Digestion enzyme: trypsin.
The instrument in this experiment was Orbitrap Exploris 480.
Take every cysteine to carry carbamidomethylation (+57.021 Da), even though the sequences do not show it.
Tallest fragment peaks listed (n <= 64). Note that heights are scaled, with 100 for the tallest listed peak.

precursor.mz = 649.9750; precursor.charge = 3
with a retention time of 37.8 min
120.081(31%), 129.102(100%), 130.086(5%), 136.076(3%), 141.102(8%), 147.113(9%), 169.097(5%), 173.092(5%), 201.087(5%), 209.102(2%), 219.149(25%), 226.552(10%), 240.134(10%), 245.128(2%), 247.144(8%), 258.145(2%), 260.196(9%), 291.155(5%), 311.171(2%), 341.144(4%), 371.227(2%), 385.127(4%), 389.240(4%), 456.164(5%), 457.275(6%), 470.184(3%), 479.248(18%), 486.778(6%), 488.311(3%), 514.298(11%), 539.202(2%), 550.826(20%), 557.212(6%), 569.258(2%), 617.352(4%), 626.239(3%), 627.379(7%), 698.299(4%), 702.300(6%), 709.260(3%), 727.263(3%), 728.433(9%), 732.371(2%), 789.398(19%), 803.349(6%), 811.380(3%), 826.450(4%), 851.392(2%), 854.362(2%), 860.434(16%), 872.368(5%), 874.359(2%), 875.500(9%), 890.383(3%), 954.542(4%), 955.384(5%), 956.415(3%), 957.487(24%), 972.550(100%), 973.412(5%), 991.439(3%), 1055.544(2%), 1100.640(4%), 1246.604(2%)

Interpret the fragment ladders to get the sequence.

The precursor sits at m/z 649.9750 with charge 3+, so the neutral mass is 1946.903 Da.

Reading the y ions from the C-terminus, with water plus a proton (19.018) as the start:
y1 147.113: +128.095 = K
y2 260.196: +113.083 = L/I
y3 389.240: +129.044 = E
y4 488.311: +99.071 = V
y5 617.352: +129.041 = E
y6 732.371: +115.019 = D
y7 789.398: +57.027 = G
y8 860.434: +71.036 = A
y9 957.487: +97.053 = P
y? 1246.604: +289.117 = residues left unassigned
Difference between MH+ and the last y ion: 701.31 = residues left unassigned

b series, N-terminal residue first, counted from a proton (1.007):
b2 247.144: +246.137 = a gap that may be F + V (this step gives no order)
b? 702.300: +455.156 = residues left unassigned
b? 803.349: +101.049 = T
b? 890.383: +87.034 = S
b? 991.439: +101.056 = T

What the steps support is <246.137><455.156>TSTPAGDEVELK; they leave the rest open. Mass does not tell L from I, so L stands for either.

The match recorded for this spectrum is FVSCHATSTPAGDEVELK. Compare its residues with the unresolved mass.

FV weighs 246.137, for the gap of 246.137.
SC[Carbamidomethyl]HA weighs 455.159, for the gap of 455.156.
Peptide mass: 1946.904 Da (calculated).

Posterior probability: 99%
Interpreted peaks: y1 = 147.113; y2 = 260.196; y3 = 389.240; y4 = 488.311; y5 = 617.352; y6 = 732.371; y7 = 789.398; y8 = 860.434; y9 = 957.487; y9 2+ = 479.248; y12 = 1246.604; y16 2+ = 851.392; b2 = 247.144; b6 = 702.300; b7 = 803.349; b8 = 890.383; b9 = 991.439; y1-H2O = 129.102; y1-NH3 = 130.086; y3-H2O = 371.227; b8-H2O = 872.368; b9-H2O = 973.412; a2 = 219.149; PAGD internal = 341.144; SCH internal = 385.127; SCHA internal = 456.164; CHAT internal = 470.184; PAGDEV internal = 569.258; imm F = 120.081